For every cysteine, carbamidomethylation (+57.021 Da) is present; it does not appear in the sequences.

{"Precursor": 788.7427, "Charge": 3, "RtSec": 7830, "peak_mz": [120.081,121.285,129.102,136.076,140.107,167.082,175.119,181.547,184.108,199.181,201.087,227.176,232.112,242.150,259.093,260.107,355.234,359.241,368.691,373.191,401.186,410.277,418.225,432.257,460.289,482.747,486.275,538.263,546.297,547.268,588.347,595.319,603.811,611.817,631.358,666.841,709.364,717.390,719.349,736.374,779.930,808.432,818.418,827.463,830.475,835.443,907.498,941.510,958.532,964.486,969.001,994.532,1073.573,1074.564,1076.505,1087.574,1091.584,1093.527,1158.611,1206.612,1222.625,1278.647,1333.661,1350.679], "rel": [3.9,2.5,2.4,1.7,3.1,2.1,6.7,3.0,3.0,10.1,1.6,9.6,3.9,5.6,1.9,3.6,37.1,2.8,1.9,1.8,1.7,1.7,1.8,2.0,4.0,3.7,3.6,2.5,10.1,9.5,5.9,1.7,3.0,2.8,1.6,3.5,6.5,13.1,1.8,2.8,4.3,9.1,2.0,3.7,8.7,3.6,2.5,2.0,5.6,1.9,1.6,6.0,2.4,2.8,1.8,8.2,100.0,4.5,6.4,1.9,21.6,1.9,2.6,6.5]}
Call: QK[Propionyl]HSQAVEELAEQLEQTK[Propionyl]R (likely)
Precursor neutral mass: 2363.206 Da
Annotated peaks: 175.119 is y1, 359.241 is y2, 460.289 is y3, 588.347 is y4, 717.390 is y5, 830.475 is y6, 958.532 is y7, 1087.574 is y8, 1158.611 is y9, 736.374 is b6, 368.691 is b6 2+, 835.443 is b7, 418.225 is b7 2+, 964.486 is b8, 482.747 is b8 2+, 1093.527 is b9, 547.268 is b9 2+, 1206.612 is b10, 603.811 is b10 2+, 941.510 is y7-NH3, 719.349 is b6-NH3, 818.418 is b7-NH3, 1076.505 is b9-NH3, 538.263 is b9-H2O 2+

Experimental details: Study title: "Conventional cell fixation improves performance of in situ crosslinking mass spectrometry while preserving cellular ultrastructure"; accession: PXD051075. The study covers Escherichia coli and Homo sapiens. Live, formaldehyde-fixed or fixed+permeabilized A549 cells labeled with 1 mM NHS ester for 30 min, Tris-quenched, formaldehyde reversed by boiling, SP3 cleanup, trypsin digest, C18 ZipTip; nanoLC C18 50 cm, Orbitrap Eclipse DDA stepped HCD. Proteolysis: trypsin. Mass spectrometer: Orbitrap Eclipse. Fragmentation method: HCD.